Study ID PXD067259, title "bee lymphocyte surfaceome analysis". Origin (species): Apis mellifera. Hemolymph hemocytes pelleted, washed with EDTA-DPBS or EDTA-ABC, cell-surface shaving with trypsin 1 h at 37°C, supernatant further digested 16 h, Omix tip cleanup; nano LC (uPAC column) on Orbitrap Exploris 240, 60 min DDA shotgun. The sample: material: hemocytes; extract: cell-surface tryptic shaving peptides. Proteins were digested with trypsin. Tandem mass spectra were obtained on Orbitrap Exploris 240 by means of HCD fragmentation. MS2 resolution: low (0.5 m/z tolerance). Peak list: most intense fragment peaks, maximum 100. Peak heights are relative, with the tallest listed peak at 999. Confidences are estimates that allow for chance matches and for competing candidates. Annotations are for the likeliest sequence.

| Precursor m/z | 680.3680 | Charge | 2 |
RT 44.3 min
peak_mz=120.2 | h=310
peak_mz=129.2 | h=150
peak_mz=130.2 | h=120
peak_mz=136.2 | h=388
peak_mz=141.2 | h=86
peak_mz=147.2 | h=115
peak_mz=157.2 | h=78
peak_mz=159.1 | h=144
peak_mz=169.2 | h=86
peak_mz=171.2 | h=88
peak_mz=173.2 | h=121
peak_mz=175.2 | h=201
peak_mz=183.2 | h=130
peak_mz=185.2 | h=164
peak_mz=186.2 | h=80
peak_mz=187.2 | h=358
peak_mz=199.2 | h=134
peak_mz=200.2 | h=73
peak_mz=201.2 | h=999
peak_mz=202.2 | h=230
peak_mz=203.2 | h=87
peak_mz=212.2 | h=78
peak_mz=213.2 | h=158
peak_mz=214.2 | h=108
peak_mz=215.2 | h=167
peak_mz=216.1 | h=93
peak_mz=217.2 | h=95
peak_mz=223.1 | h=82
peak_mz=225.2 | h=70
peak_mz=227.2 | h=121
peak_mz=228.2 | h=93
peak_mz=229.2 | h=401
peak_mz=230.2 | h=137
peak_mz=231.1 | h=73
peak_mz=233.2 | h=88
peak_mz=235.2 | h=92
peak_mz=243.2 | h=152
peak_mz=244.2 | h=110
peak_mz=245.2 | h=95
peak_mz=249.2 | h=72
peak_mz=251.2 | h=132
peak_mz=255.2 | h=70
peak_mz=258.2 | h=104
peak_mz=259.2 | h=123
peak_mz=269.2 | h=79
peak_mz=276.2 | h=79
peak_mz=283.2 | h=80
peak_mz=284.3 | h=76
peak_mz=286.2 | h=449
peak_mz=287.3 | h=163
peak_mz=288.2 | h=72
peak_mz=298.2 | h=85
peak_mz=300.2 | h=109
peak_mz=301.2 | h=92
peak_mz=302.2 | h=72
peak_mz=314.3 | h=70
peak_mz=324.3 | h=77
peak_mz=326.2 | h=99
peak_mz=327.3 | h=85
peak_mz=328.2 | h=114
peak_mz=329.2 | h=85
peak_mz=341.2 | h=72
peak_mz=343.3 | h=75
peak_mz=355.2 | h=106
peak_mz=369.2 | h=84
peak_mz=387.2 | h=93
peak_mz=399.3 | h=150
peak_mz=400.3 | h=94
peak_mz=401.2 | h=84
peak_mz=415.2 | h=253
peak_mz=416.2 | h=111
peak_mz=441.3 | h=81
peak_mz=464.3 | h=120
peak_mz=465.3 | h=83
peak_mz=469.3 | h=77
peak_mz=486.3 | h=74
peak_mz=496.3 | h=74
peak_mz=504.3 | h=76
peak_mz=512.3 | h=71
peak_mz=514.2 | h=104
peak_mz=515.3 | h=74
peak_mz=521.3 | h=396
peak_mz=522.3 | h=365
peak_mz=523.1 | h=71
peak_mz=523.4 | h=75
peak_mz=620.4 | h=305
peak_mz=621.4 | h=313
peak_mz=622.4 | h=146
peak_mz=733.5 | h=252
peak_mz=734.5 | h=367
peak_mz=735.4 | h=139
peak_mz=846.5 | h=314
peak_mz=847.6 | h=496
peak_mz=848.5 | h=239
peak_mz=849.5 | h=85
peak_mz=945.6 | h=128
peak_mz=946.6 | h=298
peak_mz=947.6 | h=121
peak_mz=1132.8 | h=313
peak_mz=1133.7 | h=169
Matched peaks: 157.2: y1-H2O, 175.2: y1, 201.2: a2, 212.2: b2-NH3, 229.2: b2, 258.2: a3 or y2-H2O, 259.2: y2-NH3, 269.2: b3-NH3, 276.2: y2, 286.2: b3, 387.2: a4, 415.2: b4, 464.3: y4, 486.3: a5, 496.3: b5-H2O, 504.3: y5-NH3, 514.2: b5, 521.3: y5, 620.4: y6, 733.5: y7, 846.5: y8, 945.6: y9
Best match: DIGEVLLVGGMTR
How sure: 99%
Could also be: n/a
PTMs: none
Precursor mass error: -1.0 ppm
Share of listed intensity explained: 31%
Cleavages seen: 10 of 12
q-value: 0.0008
Protein: Heat shock protein cognate 5 (408605, A0A7M6ULL9)
Position in protein: 385-397
Neutral mass: 1358.721 Da
Order not shown by the fragments: D1-I2, G10-M11